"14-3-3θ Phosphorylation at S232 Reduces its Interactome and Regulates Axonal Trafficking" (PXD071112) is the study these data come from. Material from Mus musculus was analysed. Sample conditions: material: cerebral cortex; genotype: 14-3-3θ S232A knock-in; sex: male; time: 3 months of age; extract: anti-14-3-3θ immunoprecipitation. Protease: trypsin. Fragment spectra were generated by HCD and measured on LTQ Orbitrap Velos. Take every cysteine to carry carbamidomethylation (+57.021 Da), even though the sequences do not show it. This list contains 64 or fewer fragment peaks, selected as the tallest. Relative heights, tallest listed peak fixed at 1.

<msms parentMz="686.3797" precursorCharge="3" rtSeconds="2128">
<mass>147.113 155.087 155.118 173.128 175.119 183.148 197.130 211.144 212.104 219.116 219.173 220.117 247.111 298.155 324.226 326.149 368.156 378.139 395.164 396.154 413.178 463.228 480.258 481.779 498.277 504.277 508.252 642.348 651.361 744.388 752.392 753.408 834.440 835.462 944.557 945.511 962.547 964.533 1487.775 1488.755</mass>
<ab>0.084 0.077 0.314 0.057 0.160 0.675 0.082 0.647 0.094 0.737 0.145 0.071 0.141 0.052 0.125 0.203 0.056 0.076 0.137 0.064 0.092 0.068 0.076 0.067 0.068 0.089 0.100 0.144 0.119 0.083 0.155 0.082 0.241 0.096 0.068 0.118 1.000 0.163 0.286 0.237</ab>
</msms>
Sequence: M[Oxidation]VPIIPGGNSIPLTFSNRK [high, 90%]
Formula: C92H153N25O26S | Precursor error: +1.6 ppm | Intensity explained: 64% | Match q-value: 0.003 | Measured neutral mass: 2056.117 Da
Ions assigned: y1 +K = 147.113; y5 = 651.361; y6 +T = 752.392; y8 +PL = 962.547; y8++ = 481.779; y14 = 1487.775; y14++ = 744.388; b2 +M[Oxidation]V = 247.111; y8-NH3 = 945.511; b3-H2O = 326.149; a2 = 219.116; internal PI-CO = 183.148; internal VP = 197.130; internal PI = 211.144; internal PGG = 212.104; internal PII = 324.226; internal PGGNS = 413.178